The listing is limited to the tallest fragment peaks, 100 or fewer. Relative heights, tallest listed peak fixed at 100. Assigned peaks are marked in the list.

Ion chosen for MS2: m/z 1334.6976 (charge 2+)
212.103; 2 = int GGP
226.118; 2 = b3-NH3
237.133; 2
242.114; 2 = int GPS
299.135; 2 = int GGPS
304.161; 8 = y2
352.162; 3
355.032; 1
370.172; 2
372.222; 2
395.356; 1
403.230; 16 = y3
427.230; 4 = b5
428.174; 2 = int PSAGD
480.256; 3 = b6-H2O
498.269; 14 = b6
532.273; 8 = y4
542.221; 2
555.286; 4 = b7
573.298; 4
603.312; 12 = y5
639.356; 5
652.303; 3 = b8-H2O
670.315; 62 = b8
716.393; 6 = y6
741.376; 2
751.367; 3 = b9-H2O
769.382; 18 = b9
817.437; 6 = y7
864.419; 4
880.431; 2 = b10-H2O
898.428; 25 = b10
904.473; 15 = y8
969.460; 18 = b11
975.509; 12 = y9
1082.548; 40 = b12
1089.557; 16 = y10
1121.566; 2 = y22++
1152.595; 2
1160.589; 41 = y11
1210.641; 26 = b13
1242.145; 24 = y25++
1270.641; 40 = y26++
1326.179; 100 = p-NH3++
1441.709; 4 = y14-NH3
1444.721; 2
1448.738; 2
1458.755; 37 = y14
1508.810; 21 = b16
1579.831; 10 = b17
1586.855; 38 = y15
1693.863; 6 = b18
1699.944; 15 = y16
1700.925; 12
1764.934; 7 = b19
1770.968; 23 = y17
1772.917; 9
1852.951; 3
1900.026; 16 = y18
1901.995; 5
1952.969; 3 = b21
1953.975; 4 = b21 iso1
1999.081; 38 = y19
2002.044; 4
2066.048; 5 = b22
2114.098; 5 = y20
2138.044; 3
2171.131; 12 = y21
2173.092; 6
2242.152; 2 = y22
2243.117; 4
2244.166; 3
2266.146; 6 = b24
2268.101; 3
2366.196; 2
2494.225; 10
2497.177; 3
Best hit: KGGPSAGDVEAIKNAIANASTLAEVER
ID confidence: 0.99
Lower-ranked matches: none
Modified residues: none
Molecular formula: C112H190N34O41
Calculated monoisotopic mass: 2667.3828 Da
Precursor error: -0.8 ppm
Backbone bonds with an ion: 21 of 26
Taxon: Mus musculus
Precursor neutral mass: 2667.381 Da

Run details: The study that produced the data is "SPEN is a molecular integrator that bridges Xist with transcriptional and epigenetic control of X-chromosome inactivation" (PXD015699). Derived from Mus musculus. Recorded for this sample: material: nuclear extract; extract: GFP-trap immunoprecipitate. Peptides were generated by digestion with trypsin. The instrument in this experiment was Q Exactive HF-X; ions were fragmented by HCD.